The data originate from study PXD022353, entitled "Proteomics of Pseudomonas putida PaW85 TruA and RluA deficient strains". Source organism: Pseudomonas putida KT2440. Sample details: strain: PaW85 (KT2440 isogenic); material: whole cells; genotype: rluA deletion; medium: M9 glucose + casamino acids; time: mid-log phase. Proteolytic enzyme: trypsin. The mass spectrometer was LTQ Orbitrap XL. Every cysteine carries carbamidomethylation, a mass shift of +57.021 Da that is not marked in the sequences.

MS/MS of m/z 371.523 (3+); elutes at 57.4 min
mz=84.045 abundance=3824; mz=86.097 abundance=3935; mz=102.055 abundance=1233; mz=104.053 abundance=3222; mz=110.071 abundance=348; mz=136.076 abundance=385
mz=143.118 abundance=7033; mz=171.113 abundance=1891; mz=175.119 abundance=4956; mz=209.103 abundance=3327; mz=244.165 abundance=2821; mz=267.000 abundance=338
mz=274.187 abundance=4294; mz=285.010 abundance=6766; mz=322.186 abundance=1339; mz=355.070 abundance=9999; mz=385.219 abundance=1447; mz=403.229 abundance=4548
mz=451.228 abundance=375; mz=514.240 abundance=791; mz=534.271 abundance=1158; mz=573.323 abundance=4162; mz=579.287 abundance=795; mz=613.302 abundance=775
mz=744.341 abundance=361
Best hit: AHLEQMEVR
Confidence: 0.99
Modified residues: none
Theoretical neutral mass: 1111.5444 Da
Matched intensity: 50%
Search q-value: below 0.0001
From protein: Uncharacterized protein (PP_4562, Q88EA4)
Species: Pseudomonas putida
Order not fixed by the main ion series: A1-H2
Identified fragments: y1 at 175.119, y3 at 403.229, y2 at 274.187, immonium L/I at 86.097, immonium E-H2O at 84.045, b2 at 209.103, immonium M at 104.053, y3-H2O at 385.219, b3 at 322.186, immonium E at 102.055, y4 at 534.271, b5 at 579.287, b4 at 451.228, immonium H at 110.071